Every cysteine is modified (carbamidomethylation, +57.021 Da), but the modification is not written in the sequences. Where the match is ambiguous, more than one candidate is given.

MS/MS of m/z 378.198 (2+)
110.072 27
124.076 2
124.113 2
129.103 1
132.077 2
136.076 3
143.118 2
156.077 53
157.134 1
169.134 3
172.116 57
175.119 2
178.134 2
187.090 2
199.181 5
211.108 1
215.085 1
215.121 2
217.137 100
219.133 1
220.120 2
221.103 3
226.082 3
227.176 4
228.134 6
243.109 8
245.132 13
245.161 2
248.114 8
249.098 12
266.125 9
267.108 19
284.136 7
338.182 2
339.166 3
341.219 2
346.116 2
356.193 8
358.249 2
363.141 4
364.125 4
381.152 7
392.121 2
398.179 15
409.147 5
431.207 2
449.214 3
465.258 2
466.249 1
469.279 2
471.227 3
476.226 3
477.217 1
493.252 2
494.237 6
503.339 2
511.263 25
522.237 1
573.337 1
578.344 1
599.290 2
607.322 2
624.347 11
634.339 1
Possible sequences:
1. MLINQH (50%)
2. MLLNQH (50%)
Observed mass: 754.381 Da
Peak labels (top candidate): y1+ at 156.077; y2+ at 284.136; y3+ at 398.179; y4+ at 511.263; y5+ at 624.347; b2+ at 245.132; y2-H2O+ at 266.125; y2-NH3+ at 267.108; y3-NH3+ at 381.152; y4-H2O+ at 493.252; y4-NH3+ at 494.237; y5-NH3+ at 607.322; a2+ at 217.137; internal-LI-CO at 199.181; internal-LI at 227.176; internal-IN at 228.134; internal-NQ at 243.109; internal-LIN at 341.219; internal-INQ at 356.193; internal-LINQ at 469.279; imm H at 110.072

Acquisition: Sample species: Homo sapiens. Method used for fragmentation: HCD.